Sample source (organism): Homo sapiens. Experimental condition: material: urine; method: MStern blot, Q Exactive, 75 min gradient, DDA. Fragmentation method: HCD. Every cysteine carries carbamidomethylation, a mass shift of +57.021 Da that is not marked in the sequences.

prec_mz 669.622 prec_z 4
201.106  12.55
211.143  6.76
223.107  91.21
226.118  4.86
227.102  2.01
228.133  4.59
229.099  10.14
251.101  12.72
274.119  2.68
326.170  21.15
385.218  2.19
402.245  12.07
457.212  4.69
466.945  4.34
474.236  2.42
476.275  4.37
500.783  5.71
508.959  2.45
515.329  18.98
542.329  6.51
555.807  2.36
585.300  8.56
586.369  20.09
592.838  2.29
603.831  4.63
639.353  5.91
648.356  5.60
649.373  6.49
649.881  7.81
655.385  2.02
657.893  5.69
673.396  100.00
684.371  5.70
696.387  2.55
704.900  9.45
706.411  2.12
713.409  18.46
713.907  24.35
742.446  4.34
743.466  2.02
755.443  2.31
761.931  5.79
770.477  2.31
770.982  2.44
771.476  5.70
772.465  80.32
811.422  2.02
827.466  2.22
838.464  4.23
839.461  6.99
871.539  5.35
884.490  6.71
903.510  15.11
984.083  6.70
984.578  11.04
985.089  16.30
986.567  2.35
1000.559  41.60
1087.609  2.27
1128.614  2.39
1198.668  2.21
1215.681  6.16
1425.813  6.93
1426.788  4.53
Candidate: SYPLDMKVSLKTALQPMVSALNIR
P(correct): 90%
Modified residues: none; Chemical formula: C119H203N31O34S2; Calculated monoisotopic mass: 2674.4550 Da; Explained intensity: 71%; Protein: Uromodulin (UMOD, P07911); Protein positions: 426-449; Observed mass: 2674.459 Da; Residues the ladder does not order: S1-Y2, P3-M6, K7-L14, N22-R24
Peak annotations: 402.245 = y3 | 515.329 = y4 | 586.369 = y5 | 673.396 = y6 | 772.465 = y7 | 903.510 = y8 | 1000.559 = y9 | 500.783 = y9²⁺ | 1128.614 = y10 | 985.089 = y18²⁺ | 251.101 = b2 | 838.464 = b15²⁺ | 385.218 = y3-NH3 | 655.385 = y6-H2O | 755.443 = y7-NH3 | 555.807 = y10-H2O²⁺ | 648.356 = y12-NH3²⁺ | 223.107 = a2 | 201.106 = internal PM-CO | 211.143 = internal PL | 226.118 = internal QP | 228.133 = internal LN | 229.099 = internal PM | 326.170 = internal PLD | 457.212 = internal PLDM | 474.236 = internal DMKV | 684.371 = internal PLDMKV